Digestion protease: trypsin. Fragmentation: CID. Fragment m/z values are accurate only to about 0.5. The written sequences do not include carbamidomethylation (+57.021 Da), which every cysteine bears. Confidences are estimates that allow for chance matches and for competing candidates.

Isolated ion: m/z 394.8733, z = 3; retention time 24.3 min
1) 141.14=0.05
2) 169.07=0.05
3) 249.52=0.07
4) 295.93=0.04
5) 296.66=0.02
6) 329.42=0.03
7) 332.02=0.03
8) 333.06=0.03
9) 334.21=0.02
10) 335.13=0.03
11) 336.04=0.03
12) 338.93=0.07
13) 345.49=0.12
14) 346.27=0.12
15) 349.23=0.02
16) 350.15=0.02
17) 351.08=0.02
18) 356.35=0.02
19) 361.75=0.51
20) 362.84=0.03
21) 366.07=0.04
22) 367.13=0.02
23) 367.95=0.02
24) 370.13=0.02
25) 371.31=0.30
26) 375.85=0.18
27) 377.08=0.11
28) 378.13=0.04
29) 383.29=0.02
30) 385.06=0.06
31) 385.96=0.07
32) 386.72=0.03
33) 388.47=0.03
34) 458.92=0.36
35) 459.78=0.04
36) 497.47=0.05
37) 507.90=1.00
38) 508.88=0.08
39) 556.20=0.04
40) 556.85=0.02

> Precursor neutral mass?
1181.598 Da, obtained as 3 × (m/z − 1.00728).

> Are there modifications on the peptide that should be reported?
Yes, it carries phosphorylation on S4.

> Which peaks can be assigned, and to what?
y7(2+) 375.85 | y9(2+) +PS(+79.97) 507.90 | y10(3+) +P 371.31 | b2 +AP 169.07 | a2 141.14 | y9-H3PO4(2+) or y8(2+) 458.92

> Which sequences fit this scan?
APPS(+79.97)PGVPPKR
Estimated probability: 95%
Competing matches: -

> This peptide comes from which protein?
Striated muscle-specific serine/threonine-protein kinase (Speg, Q62407), residues 16 to 26.

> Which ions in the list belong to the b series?
b2.